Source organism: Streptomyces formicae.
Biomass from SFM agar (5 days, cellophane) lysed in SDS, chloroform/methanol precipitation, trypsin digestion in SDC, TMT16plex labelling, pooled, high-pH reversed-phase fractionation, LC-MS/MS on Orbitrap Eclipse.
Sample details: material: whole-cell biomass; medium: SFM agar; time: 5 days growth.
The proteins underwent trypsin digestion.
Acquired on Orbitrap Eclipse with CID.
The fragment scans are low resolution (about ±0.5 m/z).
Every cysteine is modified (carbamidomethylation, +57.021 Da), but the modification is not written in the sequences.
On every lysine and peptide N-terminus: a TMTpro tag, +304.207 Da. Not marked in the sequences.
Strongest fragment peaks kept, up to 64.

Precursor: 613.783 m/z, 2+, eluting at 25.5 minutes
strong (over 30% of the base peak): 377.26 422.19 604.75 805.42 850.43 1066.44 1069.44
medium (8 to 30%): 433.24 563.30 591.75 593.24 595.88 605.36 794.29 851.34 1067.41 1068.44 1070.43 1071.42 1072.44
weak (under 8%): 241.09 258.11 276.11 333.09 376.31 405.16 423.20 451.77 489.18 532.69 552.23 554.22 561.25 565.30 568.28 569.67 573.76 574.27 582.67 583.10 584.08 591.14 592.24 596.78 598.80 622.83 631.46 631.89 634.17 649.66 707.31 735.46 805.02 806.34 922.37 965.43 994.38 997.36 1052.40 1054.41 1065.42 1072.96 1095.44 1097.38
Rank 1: QCPDCSR
Chance of being right: 0.99
Elemental formula: C41[13C]7H80N14[15N]2O17S2
Intensity explained: 28%
Bond coverage: 5 of 6
Taxon: Streptomyces formicae
Observed mass: 1225.551 Da
Identified fragments: 422.19 -> y3; 423.20 -> y3 isotope; 433.24 -> b1; 565.30 -> a2; 593.24 -> b2; 604.75 -> prec-H2O^2; 634.17 -> y5; 794.29 -> y6; 805.42 -> b4; 806.34 -> b4 isotope; 965.43 -> b5; 1052.40 -> b6